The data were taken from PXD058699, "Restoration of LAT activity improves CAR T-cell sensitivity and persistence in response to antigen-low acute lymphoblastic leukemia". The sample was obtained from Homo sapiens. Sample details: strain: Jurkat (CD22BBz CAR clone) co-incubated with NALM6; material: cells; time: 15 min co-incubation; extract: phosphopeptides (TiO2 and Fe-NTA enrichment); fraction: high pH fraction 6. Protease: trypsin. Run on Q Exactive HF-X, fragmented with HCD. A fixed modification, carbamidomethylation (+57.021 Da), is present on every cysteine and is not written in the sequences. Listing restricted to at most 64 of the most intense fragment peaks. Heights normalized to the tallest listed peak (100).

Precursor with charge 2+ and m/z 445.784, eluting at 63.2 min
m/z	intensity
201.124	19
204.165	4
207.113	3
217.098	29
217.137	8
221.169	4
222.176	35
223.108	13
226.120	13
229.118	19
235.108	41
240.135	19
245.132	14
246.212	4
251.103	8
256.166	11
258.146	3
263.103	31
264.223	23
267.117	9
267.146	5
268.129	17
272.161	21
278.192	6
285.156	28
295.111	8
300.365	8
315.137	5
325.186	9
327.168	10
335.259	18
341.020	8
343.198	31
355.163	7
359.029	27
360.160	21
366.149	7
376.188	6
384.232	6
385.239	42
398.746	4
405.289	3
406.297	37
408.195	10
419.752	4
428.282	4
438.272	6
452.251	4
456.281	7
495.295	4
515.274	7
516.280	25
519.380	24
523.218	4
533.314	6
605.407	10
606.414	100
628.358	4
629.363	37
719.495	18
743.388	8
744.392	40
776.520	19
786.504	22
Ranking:
#1 NGLSLAALK[+4.0251] - 99%
Modified residues: a SILAC label on K9
Matched intensity: 38%
Cleavages seen: 7 of 8
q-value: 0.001
Taxon: Homo sapiens
Measured neutral mass: 889.553 Da
Order taken from the database: L8-K9
Fragment annotation:
int(GLS-H2O): 240.135
y2-H2O: 246.212
int(LAA): 256.166
int(GLS): 258.146
y2: 264.223
b3-H2O: 267.146
b3-NH3: 268.129
int(SLA): 272.161
b3: 285.156
y3: 335.259
int(SLAA): 343.198
b4-NH3: 355.163
y4: 406.297
y5: 519.380
y6: 606.414
y7: 719.495
y8: 776.520